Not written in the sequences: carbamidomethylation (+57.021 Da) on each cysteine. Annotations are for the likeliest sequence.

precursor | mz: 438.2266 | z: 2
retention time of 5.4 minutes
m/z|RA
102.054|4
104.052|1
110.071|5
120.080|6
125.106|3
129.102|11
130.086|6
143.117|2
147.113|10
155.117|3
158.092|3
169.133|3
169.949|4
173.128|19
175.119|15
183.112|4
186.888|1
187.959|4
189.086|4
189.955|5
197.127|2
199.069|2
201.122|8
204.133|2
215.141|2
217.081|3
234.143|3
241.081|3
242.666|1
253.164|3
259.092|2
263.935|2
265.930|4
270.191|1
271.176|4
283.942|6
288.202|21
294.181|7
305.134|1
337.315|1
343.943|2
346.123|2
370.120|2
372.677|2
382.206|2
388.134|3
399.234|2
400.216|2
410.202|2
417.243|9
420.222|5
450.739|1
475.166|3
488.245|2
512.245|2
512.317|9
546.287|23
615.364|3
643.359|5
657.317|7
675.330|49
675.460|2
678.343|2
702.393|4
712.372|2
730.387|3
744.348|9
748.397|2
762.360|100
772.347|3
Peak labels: y_1+ +R at 175.12 | y_2+ +I at 288.20 | y_3+ +E at 417.24 | y_4+ +E at 546.29 | y_5+ +E at 675.33 | y_6+ +S at 762.36 | b_2+ +LS at 201.12 | y_1-NH3+ at 158.09 | y_2-H2O+ at 270.19 | y_2-NH3+ at 271.18 | y_3-H2O+ at 399.23 | y_3-NH3+ at 400.22 | y_5-H2O+ at 657.32 | y_6-H2O+ at 744.35 | y_6-H2O++ at 372.68 | b_2-H2O+ at 183.11 | a_2+ at 173.13 | int SE-CO at 189.09 | int SE-H2O at 199.07 | int SE at 217.08 | int EE-H2O at 241.08 | int EE at 259.09 | int SEE at 346.12 | int EEE-H2O at 370.12 | int EEE at 388.13 | int SEEE at 475.17 | Imm-E at 102.05
Assignment: LSEEEIR
Conf.: 0.45
Close rivals: ISEEELR 0.45; ISEEEIR 0.10
Leucine and isoleucine cannot be told apart here.

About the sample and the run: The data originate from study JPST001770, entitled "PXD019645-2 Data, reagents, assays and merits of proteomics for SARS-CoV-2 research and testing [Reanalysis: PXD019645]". The peptides come from proteins digested with trypsin. Measurements were performed with Orbitrap Fusion Lumos as the instrument.